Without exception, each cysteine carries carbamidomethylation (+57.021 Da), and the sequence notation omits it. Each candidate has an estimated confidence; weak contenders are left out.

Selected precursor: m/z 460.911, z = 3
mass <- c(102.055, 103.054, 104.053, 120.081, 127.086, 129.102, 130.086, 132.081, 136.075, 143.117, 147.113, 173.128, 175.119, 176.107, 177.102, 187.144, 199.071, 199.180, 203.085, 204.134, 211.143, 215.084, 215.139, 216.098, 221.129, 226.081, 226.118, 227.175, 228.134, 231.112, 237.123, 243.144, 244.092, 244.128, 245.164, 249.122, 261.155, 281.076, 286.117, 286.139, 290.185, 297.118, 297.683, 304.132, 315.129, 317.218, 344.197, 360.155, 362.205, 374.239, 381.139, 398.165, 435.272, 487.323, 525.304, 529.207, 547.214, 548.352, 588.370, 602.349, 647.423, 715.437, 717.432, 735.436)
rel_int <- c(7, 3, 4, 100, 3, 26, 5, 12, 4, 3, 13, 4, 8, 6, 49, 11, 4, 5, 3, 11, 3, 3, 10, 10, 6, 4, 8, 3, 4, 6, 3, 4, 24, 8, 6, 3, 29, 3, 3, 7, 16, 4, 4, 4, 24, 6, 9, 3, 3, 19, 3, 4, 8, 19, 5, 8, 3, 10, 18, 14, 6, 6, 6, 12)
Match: NEAMTVFTLLNK
Confidence: 0.99
Modifications: none | Bonds covered: 9 of 11 | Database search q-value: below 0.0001 | Protein's organism: Phaeodactylum tricornutum | Precursor neutral mass: 1379.711 Da
Peaks accounted for: 102.055: immonium E; 104.053: immonium M; 120.081: immonium F; 129.102: y1-H2O; 130.086: y1-NH3; 147.113: y1; 187.144: internal-TL-CO; 199.180: internal-LL-CO; 203.085: internal-AM; 215.139: internal-TL; 216.098: a2; 221.129: internal-FT-CO; 226.081: b2-H2O; 227.175: internal-LL; 228.134: internal-LN; 231.112: internal-FT-H2O; 243.144: y2-H2O; 244.092: b2; 244.128: y2-NH3; 249.122: internal-FT; 261.155: y2; 297.118: b3-H2O; 304.132: internal-AMT; 315.129: b3; 344.197: internal-FTL-H2O; 362.205: internal-FTL; 374.239: y3; 487.323: y4; 529.207: b5-H2O; 547.214: b5; 588.370: y5; 717.432: y6-H2O; 735.436: y6

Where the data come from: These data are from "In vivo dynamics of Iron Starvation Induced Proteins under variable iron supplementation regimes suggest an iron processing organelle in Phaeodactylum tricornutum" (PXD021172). Source organism: Phaeodactylum tricornutum. Sample details: material: cells. Enzyme used for proteolysis: trypsin. Spectrometer: Q Exactive Plus.